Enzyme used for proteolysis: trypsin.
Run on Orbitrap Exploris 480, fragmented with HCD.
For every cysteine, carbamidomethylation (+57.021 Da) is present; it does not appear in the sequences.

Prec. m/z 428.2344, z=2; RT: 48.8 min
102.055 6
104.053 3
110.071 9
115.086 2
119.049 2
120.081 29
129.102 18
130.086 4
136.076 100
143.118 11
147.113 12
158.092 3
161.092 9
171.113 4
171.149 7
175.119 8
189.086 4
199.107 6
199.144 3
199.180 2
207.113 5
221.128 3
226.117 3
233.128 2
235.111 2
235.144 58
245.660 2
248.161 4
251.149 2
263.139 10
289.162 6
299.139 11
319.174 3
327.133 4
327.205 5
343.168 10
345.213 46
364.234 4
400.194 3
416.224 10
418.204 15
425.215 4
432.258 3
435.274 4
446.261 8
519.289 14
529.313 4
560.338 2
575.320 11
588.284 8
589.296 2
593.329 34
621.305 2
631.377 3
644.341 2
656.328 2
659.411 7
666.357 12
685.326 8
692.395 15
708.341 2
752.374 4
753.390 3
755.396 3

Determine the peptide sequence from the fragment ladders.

The precursor is at m/z 428.2344, its charge is 2+, and its neutral mass is 854.454 Da.

y series, C-terminal residue first, counted from water plus a proton (19.018):
y1 147.113: +128.095 = K
y2 248.161: +101.048 = T
y3 345.213: +97.052 = P
y4 446.261: +101.048 = T
y5 593.329: +147.068 = F
y6 692.395: +99.066 = V
What is left from the last y ion to MH+: 163.07 = Y

With a calculated mass of 854.454 Da, YVFTPTK is the matched peptide.

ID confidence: 99%
Ions assigned: 147.113 y1 | 248.161 y2 | 345.213 y3 | 446.261 y4 | 593.329 y5 | 692.395 y6 | 263.139 b2 | 129.102 y1-H2O | 130.086 y1-NH3 | 327.205 y3-H2O | 575.320 y5-H2O | 235.144 a2 | 171.113 int TP-CO | 199.107 int TP | 120.081 F immonium | 136.076 Y immonium
Further peaks fit a co-eluting peptide: LLHAMEGIENR, charge 3, m/z 428.22; its peaks: 175.119 y1 | 289.162 y2 | 364.234 b3 | 418.204 y3 | 435.274 b4 | 752.374 b7